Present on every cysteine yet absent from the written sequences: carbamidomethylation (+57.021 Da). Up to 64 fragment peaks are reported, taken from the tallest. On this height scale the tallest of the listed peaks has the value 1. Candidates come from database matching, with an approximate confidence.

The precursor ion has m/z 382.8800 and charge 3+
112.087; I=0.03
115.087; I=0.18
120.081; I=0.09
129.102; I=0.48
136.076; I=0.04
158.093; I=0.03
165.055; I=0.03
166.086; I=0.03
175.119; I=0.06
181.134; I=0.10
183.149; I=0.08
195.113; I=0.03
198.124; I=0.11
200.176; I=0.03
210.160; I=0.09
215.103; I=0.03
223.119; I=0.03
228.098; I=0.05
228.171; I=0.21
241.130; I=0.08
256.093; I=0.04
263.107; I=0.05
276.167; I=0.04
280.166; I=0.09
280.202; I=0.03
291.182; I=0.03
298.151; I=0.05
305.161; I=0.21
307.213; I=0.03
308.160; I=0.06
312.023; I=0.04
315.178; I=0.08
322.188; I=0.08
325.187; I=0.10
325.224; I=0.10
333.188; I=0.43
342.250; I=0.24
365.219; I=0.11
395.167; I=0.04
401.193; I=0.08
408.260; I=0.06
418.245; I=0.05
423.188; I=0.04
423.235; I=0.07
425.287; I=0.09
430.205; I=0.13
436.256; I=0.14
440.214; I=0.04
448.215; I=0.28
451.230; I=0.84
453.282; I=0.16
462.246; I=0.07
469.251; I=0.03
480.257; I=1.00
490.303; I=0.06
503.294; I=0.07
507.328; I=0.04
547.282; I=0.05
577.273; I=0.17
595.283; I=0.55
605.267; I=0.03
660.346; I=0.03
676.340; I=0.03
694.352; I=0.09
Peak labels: immonium R-NH3 at 112.087, immonium F at 120.081, y1 at 166.086, a2 at 200.176, b2-H2O at 210.160, internal VD at 215.103, b2 at 228.171, y2-NH3 at 305.161, b3-H2O at 307.213, internal GTR at 315.178, y2 at 322.188, b6-H2O 2+ at 325.187, b3 at 325.224, y3 at 423.235, a4 at 425.287, internal DGTR at 430.205, b4-NH3 at 436.256, internal PQVD at 440.214, y8-H2O 2+ at 451.230, b4 at 453.282, y4-H2O at 462.246, y4 at 480.257, y5-H2O at 577.273, y5 at 595.283, y6-H2O at 676.340, y6 at 694.352
Best candidate: KVPQVDGTRF, 99%
Mods: none | Theoretical neutral mass: 1145.6193 Da | Explained intensity: 57% | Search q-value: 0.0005 | Protein: Cytochrome b-c1 complex subunit 1, mitochondrial (ucr-1, P98080) | Protein's organism: Caenorhabditis elegans | Precursor neutral mass: 1145.618 Da

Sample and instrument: Taxon: Caenorhabditis elegans. Sample conditions: strain: syp-4::ha(ie29); gfp::cosa-1(meIs8); genotype: HA-tagged SYP-4, GFP-tagged COSA-1; material: meiotic nuclei from germline; time: young adult (48 hours after L1); medium: peptone-enriched nematode growth medium with E. coli OP50; treatment: bait: anti-HA antibody (SYP-4::HA); extract: anti-HA immunoprecipitation, in-gel digestion. Enzyme: chymotrypsin.